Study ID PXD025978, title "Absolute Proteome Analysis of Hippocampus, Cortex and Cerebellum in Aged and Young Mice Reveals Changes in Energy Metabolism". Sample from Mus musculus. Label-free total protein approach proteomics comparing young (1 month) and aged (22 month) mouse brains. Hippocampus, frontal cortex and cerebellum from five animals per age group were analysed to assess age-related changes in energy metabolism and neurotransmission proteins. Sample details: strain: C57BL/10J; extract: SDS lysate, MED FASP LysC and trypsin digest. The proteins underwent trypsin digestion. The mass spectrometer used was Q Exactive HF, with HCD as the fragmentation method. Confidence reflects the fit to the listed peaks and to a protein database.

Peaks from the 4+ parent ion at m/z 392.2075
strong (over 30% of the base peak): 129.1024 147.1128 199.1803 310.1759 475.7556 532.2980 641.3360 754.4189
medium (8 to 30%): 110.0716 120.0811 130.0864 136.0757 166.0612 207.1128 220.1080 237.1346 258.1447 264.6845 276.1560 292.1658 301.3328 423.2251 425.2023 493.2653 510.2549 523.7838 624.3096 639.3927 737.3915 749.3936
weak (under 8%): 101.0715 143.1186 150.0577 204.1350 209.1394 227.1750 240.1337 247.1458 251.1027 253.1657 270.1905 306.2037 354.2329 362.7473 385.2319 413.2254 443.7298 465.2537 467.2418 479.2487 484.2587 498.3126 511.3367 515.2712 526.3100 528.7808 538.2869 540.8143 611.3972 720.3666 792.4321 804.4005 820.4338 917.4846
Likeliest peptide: VHGLYRTTGASFEK (confidence 90%)
Modified residues: none | Calculated monoisotopic mass: 1564.7998 Da | Explained intensity: 43% | Backbone bonds with an ion: 7 of 13 | Observed mass: 1564.801 Da | Order not fixed by the main ion series: V1-H2, G3-T8
Identified fragments: 110.0716 (imm H), 120.0811 (imm F), 129.1024 (y1-H2O), 130.0864 (y1-NH3), 136.0757 (imm Y), 147.1128 (y1), 209.1394 (a2), 237.1346 (b2), 258.1447 (y2-H2O), 276.1560 (y2), 310.1759 (b8+++), 423.2251 (y3), 484.2587 (b9-H2O++), 493.2653 (b9++), 510.2549 (y4), 528.7808 (b10++)